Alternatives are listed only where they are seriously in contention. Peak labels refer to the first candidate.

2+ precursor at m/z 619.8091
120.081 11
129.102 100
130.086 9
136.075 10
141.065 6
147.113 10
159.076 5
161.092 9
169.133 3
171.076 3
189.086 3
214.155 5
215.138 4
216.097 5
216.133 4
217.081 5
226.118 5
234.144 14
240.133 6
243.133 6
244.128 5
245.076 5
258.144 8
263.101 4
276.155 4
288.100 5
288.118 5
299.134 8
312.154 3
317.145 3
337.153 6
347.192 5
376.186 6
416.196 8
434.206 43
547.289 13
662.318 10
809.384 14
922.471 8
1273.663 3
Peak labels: 120.081: F immonium, 129.102: y1-H2O, 130.086: y1-NH3, 147.113: y1, 161.092: a2, 171.076: b2-H2O, 189.086: b2, 216.097: int(SQ), 216.133: y2-H2O, 234.144: y2, 263.101: int(FD), 288.100: int(PCS), 299.134: b3-H2O, 317.145: b3, 337.153: y3, 376.186: int(LFD), 416.196: y4-H2O, 434.206: y4, 547.289: y5, 662.318: y6, 809.384: y7, 922.471: y8
Best hit: TSQLFDLPCSK (confidence 99%)
Modifications: none
Bonds covered: 9 of 10
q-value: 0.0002
From protein: Ataxin-1 (Atxn1, P54254)
Organism: Mus musculus
Precursor neutral mass: 1237.604 Da

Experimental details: Sample species: Mus musculus. The sample: strain: Neuro-2a; material: cell lysate pulldown; genotype: GFP-ataxin-1[85Q] expression; treatment: arsenite; dose: 300 uM; time: 1 h arsenite after 24 h transfection; extract: GFP-trap pulldown. enzyme=trypsin. Note that the instrument was Q Exactive.